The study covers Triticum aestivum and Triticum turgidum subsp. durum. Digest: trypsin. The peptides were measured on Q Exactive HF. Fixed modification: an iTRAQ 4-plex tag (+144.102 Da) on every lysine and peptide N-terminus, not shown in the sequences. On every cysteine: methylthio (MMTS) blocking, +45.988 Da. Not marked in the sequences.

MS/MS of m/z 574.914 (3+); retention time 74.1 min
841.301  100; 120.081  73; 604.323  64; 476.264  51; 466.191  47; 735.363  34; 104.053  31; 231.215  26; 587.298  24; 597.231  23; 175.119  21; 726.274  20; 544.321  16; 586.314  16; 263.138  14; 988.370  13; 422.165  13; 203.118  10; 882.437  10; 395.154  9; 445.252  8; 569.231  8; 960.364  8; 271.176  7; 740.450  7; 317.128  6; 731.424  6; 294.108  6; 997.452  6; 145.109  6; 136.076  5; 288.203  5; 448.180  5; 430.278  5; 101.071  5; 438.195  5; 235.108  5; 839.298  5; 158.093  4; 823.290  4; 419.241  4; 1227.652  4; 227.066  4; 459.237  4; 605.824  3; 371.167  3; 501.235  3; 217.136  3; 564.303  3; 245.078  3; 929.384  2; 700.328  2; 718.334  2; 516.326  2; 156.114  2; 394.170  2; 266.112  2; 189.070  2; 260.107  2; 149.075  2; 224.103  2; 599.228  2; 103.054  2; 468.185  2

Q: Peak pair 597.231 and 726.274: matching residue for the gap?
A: A residue mass of 129.043, that of glutamate (E), matches the observed gap of 129.043.

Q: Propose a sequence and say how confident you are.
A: CTAMEDFMQGMLR
Confidence: confident

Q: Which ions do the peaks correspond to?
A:
841.301  b6
120.081  imm(F)
604.323  y5
476.264  y4
466.191  b3
735.363  y6
104.053  imm(M)
587.298  y5-NH3
597.231  b4
175.119  y1
726.274  b5
988.370  b7
882.437  y7
395.154  b2
271.176  y2-NH3
317.128  int. MQG
294.108  b1
997.452  y8
145.109  cleaved tag
288.203  y2
448.180  b3-H2O
101.071  imm(Q)
438.195  a3
158.093  y1-NH3
823.290  b6-H2O
419.241  y3
227.066  int. ED-H2O
459.237  y4-NH3
245.078  int. ED
718.334  y6-NH3
266.112  a1
189.070  int. GM
260.107  int. MQ